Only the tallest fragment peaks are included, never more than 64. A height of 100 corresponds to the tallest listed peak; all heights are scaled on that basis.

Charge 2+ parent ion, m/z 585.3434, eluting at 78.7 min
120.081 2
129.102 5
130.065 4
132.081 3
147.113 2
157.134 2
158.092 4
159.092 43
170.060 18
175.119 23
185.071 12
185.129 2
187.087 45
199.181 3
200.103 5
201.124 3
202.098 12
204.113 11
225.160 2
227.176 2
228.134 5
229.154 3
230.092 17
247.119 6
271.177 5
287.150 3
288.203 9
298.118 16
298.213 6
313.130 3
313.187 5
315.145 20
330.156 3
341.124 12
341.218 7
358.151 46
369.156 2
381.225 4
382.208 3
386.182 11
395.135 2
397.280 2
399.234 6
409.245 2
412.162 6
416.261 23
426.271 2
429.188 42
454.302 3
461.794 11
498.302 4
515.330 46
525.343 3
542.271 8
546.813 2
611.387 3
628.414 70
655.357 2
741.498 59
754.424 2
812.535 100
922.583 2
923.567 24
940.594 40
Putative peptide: (+43.01)-WQALLVQIR (prob. 99%)
Mods: carbamylation on the N-terminus
Protein's organism: Homo sapiens
Neutral mass: 1168.672 Da
Fragment matches: 812.535 = y7, 628.414 = y5, 741.498 = y6, 358.151 = b2, 515.330 = y4, 159.092 = imm. W, 429.188 = b3, 940.594 = y8, 923.567 = y8-NH3, 416.261 = y3, 175.119 = y1, 230.092 = b1, 202.098 = a1, 341.124 = b2-NH3, 288.203 = y2, 542.271 = b4, 341.218 = int LVQ, 298.213 = int ALL, 399.234 = y3-NH3, 412.162 = b3-NH3, 271.177 = y2-NH3, 200.103 = int QA, 228.134 = int VQ, 313.187 = int QAL, 498.302 = y4-NH3, 158.092 = y1-NH3, 199.181 = int LL-CO, 454.302 = int LLVQ, 330.156 = a2, 611.387 = y5-NH3, 397.280 = int ALLV, 426.271 = int QALL, 227.176 = int LL, 655.357 = b5, 157.134 = int AL-CO, 185.129 = int AL, 754.424 = b6

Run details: The sample comes from Homo sapiens. Sample conditions: clinical group: histologically normal; time: adult; material: CD4+ T cells; extract: basic reversed-phase peptide fractionation; method: basic reversed-phase fractionation, LTQ Orbitrap Elite; fraction: 03. Protein digestion was performed with trypsin. Fragmentation = HCD.